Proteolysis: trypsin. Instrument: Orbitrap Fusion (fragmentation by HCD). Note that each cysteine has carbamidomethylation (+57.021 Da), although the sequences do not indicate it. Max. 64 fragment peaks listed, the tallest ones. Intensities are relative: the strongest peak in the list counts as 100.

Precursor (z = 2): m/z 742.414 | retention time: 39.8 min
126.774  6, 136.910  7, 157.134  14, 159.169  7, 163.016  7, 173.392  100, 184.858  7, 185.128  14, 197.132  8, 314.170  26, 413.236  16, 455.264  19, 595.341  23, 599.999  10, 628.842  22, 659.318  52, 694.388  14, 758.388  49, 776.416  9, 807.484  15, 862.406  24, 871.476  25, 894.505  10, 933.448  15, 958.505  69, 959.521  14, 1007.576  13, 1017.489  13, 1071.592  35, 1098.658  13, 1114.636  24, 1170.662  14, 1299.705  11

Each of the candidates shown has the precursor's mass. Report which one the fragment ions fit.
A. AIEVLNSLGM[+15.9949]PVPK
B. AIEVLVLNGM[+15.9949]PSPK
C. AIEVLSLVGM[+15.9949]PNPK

C
Matched b and y ion counts: 7 for A, 7 for B and 11 for C.

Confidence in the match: 0.99
Marked peaks: 455.26 is y4, 659.32 is y6, 758.39 is y7, 871.48 is y8, 958.51 is y9, 1071.59 is y10, 1170.66 is y11, 1299.71 is y12, 185.13 is b2, 314.17 is b3, 413.24 is b4, 694.39 is y7-CH4SO, 894.51 is y9-CH4SO, 595.34 is b6-H2O, 807.48 is b8-H2O, 157.13 is a2